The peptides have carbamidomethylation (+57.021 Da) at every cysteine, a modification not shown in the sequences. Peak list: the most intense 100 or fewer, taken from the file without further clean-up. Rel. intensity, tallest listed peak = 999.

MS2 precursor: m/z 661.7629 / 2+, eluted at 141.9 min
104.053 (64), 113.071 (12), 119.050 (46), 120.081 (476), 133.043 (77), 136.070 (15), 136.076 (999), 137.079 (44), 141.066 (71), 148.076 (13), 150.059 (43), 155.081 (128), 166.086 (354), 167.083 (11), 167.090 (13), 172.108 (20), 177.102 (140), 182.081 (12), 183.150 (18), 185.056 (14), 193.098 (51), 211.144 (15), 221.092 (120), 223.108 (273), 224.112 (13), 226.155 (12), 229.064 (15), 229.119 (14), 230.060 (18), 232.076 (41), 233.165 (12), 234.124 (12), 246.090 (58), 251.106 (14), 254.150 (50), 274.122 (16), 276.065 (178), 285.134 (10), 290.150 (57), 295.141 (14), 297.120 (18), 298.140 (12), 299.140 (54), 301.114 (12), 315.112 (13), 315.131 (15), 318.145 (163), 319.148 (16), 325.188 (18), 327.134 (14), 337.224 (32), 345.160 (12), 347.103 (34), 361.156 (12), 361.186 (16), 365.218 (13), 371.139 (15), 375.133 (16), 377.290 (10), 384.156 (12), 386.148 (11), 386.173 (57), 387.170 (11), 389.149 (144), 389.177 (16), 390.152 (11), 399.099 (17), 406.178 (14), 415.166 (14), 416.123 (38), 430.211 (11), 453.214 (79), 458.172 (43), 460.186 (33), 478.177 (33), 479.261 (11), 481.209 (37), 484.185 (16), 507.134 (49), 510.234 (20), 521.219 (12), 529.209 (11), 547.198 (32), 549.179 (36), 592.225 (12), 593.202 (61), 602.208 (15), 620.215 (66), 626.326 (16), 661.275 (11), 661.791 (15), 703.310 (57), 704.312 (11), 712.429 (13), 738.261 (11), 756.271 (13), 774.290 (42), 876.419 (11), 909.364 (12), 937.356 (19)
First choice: CDLCAPGYYGF (high, 99%)
Modified residues: only the fixed ones; Calculated monoisotopic mass: 1321.5107 Da; Error: +0.4 ppm; Share of listed intensity explained: 70%; Bonds covered: 8 of 10; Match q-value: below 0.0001; Measured neutral mass: 1321.511 Da; Order not fixed by the main ion series: C1-D2, P6-G7
Peak assignments: 136.076 imm(Y); 120.081 imm(F); 166.086 y(1); 223.108 y(2); 276.065 b(2); 318.145 int(PGY); 389.149 b(3); 155.081 int(PG); 221.092 int(GY); 133.043 a(1); 620.215 b(5); 386.173 y(3); 703.310 y(6); 299.140 int(YY-CO); 193.098 int(GY-CO); 137.079 imm(Y) iso1; 774.290 b(7); 232.076 int(CA); 481.209 int(PGYY); 549.179 b(4); 460.186 int(DLCA); 937.356 b(8); 274.122 int(LC); 319.148 int(PGY) iso1; 602.208 b(5)-H2O; 371.139 b(3)-H2O; 327.134 int(YY); 229.119 int(DL); 148.076 y(1)-H2O; 167.090 y(1) iso1; 224.112 y(2) iso1; 592.225 a(5); 345.160 int(LCA); 361.156 a(3); 384.156 int(GYY); 909.364 a(8); 390.152 b(3) iso1; 704.312 y(6) iso1; 386.148 int(CAPG)

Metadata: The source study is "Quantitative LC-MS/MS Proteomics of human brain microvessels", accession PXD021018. Sample species: Homo sapiens. Conditions of this sample: material: brain microvessels; extract: tryptic peptides (FASP). Digestion of the proteins employed trypsin. Spectra from Q Exactive HF, fragmentation method HCD.